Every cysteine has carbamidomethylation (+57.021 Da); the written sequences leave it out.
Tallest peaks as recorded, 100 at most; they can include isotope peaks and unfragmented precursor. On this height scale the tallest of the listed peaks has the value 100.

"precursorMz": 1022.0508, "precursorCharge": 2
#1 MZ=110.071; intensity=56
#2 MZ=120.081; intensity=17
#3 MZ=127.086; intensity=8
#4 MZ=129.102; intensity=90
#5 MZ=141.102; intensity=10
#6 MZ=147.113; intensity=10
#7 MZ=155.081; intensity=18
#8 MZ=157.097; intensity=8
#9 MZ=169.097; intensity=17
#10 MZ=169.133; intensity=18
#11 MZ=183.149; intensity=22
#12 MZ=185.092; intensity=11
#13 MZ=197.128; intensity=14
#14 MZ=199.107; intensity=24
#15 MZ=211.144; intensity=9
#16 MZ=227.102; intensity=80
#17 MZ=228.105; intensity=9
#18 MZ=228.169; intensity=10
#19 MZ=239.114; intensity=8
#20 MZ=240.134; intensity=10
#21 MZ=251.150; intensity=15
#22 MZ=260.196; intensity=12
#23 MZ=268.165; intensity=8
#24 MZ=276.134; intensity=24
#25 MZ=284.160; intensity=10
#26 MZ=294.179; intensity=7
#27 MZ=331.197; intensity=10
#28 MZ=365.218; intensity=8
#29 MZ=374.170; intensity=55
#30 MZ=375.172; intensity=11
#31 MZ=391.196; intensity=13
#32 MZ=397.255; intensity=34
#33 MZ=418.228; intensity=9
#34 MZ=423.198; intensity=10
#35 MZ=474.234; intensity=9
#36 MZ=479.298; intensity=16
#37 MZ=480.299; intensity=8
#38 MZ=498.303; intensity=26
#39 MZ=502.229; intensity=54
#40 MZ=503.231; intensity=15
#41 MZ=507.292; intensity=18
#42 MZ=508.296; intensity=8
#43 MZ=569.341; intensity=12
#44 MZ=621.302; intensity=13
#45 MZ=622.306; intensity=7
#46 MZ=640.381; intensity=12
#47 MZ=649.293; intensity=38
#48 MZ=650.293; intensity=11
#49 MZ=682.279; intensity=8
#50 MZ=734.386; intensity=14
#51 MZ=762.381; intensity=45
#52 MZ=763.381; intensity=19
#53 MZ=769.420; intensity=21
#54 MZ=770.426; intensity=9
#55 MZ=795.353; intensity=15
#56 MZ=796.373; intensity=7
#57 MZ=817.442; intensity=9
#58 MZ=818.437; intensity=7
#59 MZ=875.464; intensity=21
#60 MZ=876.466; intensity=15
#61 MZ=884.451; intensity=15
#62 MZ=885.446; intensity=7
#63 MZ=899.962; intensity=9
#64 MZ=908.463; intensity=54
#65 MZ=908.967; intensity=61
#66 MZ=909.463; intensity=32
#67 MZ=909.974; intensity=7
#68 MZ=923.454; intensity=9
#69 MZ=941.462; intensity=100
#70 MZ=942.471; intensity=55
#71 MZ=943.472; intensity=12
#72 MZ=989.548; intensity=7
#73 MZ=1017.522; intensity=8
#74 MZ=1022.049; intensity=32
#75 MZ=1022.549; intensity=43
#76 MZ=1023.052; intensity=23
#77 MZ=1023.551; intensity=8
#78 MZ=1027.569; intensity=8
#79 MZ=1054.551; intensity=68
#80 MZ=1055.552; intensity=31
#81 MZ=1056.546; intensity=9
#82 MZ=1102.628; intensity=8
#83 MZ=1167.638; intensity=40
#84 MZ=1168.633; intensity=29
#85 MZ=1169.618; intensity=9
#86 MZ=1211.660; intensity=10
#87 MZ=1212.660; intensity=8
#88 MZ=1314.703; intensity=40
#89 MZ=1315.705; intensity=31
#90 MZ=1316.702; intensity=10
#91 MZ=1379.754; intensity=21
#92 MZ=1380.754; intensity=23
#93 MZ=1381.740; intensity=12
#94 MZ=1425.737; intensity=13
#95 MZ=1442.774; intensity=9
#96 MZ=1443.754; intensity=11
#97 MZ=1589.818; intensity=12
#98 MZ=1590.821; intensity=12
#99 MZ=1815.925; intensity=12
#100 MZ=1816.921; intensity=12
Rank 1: KVPEFQFLIGDEAATHLK, confident, 99%
Calculated monoisotopic mass: 2042.0837 Da
Error: +1.6 ppm
Bond coverage: 15 of 17
Organism: Homo sapiens
Neutral mass: 2042.087 Da
Residues whose order the peaks leave open: K1-V2, P3-E4
Matched peaks: 147.113 -> y1, 260.196 -> y2, 397.255 -> y3, 498.303 -> y4, 569.341 -> y5, 640.381 -> y6, 769.420 -> y7, 884.451 -> y8, 941.462 -> y9, 1054.551 -> y10, 1167.638 -> y11, 1314.703 -> y12, 1442.774 -> y13, 1589.818 -> y14, 1815.925 -> y16, 908.463 -> y16 2+, 228.169 -> b2, 989.548 -> b8, 1102.628 -> b9, 129.102 -> y1-H2O, 923.454 -> y9-H2O, 1425.737 -> y13-NH3, 899.962 -> y16-NH3 2+, 211.144 -> b2-NH3, 1022.049 -> parent 2+, 374.170 -> internal PEF, 502.229 -> internal PEFQ, 649.293 -> internal PEFQF, 762.381 -> internal PEFQFL, 110.071 -> Imm-H, 120.081 -> Imm-F, 375.172 -> internal PEF M+1, 503.231 -> internal PEFQ M+1, 650.293 -> internal PEFQF M+1, 763.381 -> internal PEFQFL M+1, 770.426 -> y7 M+1, 908.967 -> y16 2+ M+1, 909.463 -> y16 2+ M+2, 942.471 -> y9 M+1, 943.472 -> y9 M+2, 1022.549 -> parent 2+ M+1, 1023.052 -> parent 2+ M+2, 1023.551 -> parent 2+ M+3, 1055.552 -> y10 M+1, 1056.546 -> y10 M+2, 1168.633 -> y11 M+1, 1315.705 -> y12 M+1, 1316.702 -> y12 M+2, 1590.821 -> y14 M+1, 1816.921 -> y16 M+1

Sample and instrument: Organism: Homo sapiens. The sample: run type: fraction series; strain: MHCC97H; material: cells; health: hepatocellular carcinoma; method: Q Exactive, data-dependent LC-MS/MS. Note that fragmentation was by HCD.